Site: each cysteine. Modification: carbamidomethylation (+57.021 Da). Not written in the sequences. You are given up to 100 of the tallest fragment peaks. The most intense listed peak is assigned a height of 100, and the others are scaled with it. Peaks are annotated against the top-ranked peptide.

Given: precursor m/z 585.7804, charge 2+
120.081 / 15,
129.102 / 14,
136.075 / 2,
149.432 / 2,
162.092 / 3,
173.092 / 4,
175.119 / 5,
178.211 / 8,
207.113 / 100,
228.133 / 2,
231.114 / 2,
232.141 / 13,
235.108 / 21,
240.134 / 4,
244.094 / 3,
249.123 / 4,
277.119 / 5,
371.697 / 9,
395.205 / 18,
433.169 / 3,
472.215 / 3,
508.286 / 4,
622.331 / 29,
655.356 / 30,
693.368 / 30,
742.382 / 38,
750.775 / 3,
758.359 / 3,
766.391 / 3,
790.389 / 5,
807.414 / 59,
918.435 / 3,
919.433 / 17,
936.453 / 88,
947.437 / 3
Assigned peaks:
y1 +R: 175.119
y2 +G: 232.141
y3 +Y: 395.205
y4 +L: 508.286
y5 +N: 622.331
y6 +A: 693.368
y7 +N: 807.414
y8 +E: 936.453
b2 +SF: 235.108
y7-NH3: 790.389
y8-H2O: 918.435
y8-NH3: 919.433
a2: 207.113
internal NL: 228.133
internal EN: 244.094
internal FE-CO: 249.123
internal FE: 277.119
imm. F: 120.081
imm. Y: 136.075
Best candidate: SFENANLYGR, probability 0.99
Molecular formula: C51H75N15O17
Cleavages seen: 8 of 9
Protein match: Uncharacterized protein LOC113508997 (LOC113508997, A0A7E5X488)
Taxon: Trichoplusia ni
Observed mass: 1169.546 Da

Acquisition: The study's record names Spodoptera frugiperda and Trichoplusia ni. Sample conditions: strain: High Five; material: cells; extract: tryptic peptides, high pH reversed-phase prefractionated; method: MaxQuant Andromeda peak list, HCD FTMS. Proteolysis was carried out with trypsin. The software merged each recognised isotope cluster into one peak at charge 1.